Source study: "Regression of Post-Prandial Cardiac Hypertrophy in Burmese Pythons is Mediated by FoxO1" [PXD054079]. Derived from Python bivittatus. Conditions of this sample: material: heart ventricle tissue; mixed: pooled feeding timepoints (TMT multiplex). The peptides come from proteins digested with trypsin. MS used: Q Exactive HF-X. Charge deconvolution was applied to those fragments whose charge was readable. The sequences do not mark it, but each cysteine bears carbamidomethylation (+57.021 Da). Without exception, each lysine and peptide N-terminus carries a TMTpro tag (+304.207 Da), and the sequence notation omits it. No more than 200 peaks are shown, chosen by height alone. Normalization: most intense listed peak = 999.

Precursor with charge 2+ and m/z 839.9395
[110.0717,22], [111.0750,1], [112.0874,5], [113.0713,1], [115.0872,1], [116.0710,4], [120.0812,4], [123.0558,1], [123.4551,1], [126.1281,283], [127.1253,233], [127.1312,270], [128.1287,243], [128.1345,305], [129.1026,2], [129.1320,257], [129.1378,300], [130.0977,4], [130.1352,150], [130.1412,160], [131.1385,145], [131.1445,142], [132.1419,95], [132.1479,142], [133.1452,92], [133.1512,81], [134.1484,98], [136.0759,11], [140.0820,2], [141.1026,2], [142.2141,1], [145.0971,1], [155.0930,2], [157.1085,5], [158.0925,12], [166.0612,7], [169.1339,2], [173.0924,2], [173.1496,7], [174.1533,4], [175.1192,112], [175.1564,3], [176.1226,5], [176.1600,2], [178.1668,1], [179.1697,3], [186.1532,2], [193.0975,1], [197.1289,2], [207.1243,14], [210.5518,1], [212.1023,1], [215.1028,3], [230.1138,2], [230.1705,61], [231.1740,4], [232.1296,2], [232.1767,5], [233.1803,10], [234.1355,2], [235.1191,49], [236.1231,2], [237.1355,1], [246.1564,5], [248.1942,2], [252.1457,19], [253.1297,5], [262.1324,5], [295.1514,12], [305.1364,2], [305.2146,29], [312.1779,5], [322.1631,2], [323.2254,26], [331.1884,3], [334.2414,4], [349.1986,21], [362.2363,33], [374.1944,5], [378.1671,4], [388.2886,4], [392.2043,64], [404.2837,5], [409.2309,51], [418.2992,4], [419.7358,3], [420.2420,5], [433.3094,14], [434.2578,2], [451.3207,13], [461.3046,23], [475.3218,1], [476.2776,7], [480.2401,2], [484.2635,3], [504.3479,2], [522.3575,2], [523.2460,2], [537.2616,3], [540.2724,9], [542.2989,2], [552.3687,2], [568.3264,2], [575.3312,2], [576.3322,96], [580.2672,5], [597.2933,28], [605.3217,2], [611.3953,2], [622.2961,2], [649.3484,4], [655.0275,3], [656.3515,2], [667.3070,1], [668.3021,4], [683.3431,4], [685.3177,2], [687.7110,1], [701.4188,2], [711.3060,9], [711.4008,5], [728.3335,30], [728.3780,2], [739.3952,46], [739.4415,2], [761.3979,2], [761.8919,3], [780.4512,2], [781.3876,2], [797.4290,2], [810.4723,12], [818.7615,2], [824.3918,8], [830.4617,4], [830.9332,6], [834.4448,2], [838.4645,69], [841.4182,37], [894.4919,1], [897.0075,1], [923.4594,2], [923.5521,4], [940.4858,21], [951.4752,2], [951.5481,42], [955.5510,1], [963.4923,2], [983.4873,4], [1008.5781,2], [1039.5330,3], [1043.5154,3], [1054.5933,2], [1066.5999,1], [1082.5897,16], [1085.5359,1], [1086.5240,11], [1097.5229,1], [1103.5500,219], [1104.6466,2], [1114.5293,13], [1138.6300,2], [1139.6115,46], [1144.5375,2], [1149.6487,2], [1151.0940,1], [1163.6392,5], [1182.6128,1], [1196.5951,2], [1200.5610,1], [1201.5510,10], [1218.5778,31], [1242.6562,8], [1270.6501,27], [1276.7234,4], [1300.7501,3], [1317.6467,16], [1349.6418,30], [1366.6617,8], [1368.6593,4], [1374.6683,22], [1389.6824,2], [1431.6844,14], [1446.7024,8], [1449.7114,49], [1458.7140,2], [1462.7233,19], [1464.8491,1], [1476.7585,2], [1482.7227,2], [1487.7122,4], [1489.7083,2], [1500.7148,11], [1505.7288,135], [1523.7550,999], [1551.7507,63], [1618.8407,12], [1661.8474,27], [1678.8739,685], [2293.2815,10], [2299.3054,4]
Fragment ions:
y1: 175.1192
y2: 312.1779
y3: 409.2309
y4: 540.2724
y5: 597.2933
y6: 728.3335
y8: 940.4858
y9: 1103.5500
y10: 1218.5778
y11: 1317.6467
b1: 362.2363
b2: 461.3046
b3: 576.3322
b4: 739.3952
b6: 951.5481
b7: 1082.5897
b8: 1139.6115
b9: 1270.6501
y1-H2O: 157.1085
y1-NH3: 158.0925
y2-NH3: 295.1514
y3-NH3: 392.2043
y4-NH3: 523.2460
y5-NH3: 580.2672
y6-NH3: 711.3060
y7-NH3: 824.3918
y8-NH3: 923.4594
y9-NH3: 1086.5240
y10-H2O: 1200.5610
y10-NH3: 1201.5510
a1: 334.2414
a2: 433.3094
a4: 711.4008
a6: 923.5521
a7: 1054.5933
a9: 1242.6562
precursor-H2O^2: 830.9332
precursor: 1678.8739
int VDY: 378.1671
imm H: 110.0717
imm R-NH3: 112.0874
imm Y: 136.0759
cleaved tag: 305.2146
tag reporter: 126.1281
tag reporter: 127.1253
tag reporter: 127.1312
tag reporter: 128.1287
tag reporter: 128.1345
tag reporter: 129.1320
tag reporter: 129.1378
tag reporter: 130.1352
tag reporter: 130.1412
tag reporter: 131.1385
tag reporter: 131.1445
tag reporter: 132.1419
tag reporter: 132.1479
tag reporter: 133.1452
tag reporter: 133.1512
tag reporter: 134.1484
imm H M+1: 111.0750
y1 M+1: 176.1226
Best candidate: GVDYVIMGMPHR
Confidence: confident
Mods: only the fixed ones; Calculated monoisotopic mass: 1677.8656 Da; Precursor mass error: -0.7 ppm; Matched intensity: 70%; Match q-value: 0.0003; Source protein: 2-oxoglutarate dehydrogenase complex component E1 (OGDH, A0A9F2NUW0); Position in protein: 315-326; Taxon: Python bivittatus; Measured neutral mass: 1677.864 Da; Order taken from the database: V5-I6